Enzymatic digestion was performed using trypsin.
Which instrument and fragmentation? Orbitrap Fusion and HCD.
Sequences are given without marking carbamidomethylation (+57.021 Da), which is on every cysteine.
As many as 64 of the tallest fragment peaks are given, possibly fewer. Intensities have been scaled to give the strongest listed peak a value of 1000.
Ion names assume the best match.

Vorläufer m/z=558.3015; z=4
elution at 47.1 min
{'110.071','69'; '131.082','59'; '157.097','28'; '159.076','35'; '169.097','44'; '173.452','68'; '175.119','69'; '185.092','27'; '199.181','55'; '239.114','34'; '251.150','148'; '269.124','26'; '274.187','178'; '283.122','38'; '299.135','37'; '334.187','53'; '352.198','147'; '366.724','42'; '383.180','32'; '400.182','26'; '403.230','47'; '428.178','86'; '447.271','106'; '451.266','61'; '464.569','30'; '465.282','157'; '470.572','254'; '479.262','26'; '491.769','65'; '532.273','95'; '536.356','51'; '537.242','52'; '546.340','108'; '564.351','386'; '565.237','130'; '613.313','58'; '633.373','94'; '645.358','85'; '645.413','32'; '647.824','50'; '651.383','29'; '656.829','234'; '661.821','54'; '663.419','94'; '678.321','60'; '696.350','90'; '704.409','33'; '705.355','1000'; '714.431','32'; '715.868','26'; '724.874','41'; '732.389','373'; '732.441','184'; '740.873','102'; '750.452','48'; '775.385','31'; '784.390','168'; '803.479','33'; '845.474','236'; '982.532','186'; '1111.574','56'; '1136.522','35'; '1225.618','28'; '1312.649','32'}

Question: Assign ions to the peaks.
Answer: y1 +R (175.12); y2 +V (274.19); y3 +E (403.23); y4 +E (532.27); y5 +I (645.36); y6 +S (732.39); y7 +L (845.47); y8 +H (982.53); y8^2 (491.77); y9 +E (1111.57); y10 +N (1225.62); y10^2 (613.31); y11 +S (1312.65); y11^2 (656.83); y12^2 +P (705.36); y12^3 (470.57); y13^2 +A (740.87); y14^2 +S (784.39); b2 +IH (251.15); b3 +T (352.20); b4 +I (465.28); b5 +V (564.35); b6 +V (663.42); b7 +S (750.45); y11-H2O^2 (647.82); y12-H2O^2 (696.35); y14-H2O^2 (775.39); b3-H2O (334.19); b4-H2O (447.27); b5-H2O (546.34); b6-H2O (645.41); b7-H2O (732.44); b7-H2O^2 (366.72); b8-H2O (803.48); a5 (536.36); internal SA-CO (131.08); internal PS-CO (157.10); internal SA (159.08); internal AP (169.10); internal PS (185.09); internal HT (239.11); internal PSN (299.14); internal PSNE (428.18); internal HTIV (451.27); internal PSNEH (565.24); internal PSNEHL (678.32); immonium H (110.07)

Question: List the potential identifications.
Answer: IHTIVVSAPSNEHLSIEEVR (near certain)

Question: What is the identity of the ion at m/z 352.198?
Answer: m/z 352.198 is labelled b3, which refers to the first 3 residues (IHT), charge 1+.

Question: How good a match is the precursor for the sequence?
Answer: Theoretical m/z = 558.3011, thus error = +0.7 ppm.